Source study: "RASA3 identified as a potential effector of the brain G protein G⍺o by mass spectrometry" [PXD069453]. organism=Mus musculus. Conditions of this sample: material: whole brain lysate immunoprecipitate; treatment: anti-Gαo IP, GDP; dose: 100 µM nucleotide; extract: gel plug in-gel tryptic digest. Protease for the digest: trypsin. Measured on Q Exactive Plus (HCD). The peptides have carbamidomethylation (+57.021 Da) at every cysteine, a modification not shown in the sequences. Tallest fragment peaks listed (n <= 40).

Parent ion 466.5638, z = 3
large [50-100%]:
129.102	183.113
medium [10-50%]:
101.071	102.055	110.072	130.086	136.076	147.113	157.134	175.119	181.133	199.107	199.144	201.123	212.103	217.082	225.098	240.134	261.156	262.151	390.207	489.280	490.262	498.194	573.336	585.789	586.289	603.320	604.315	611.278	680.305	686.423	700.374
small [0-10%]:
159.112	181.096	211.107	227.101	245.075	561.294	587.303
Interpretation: SHTGDLSPNVQSR (99%)
Modified residues: none; Matched intensity: 35%; Taxon: Mus musculus; Order not fixed by the main ion series: S1-H2, T3-D5
Assigned peaks: 175.119 y1 +R, 262.151 y2 +S, 390.207 y3 +Q, 489.280 y4 +V, 603.320 y5 +N, 700.374 y6 +P, 225.098 b2 +SH, 498.194 b5 +TGD, 611.278 b6 +L, 586.289 y5-17, 680.305 b7-18, 101.071 immonium Q, 110.072 immonium H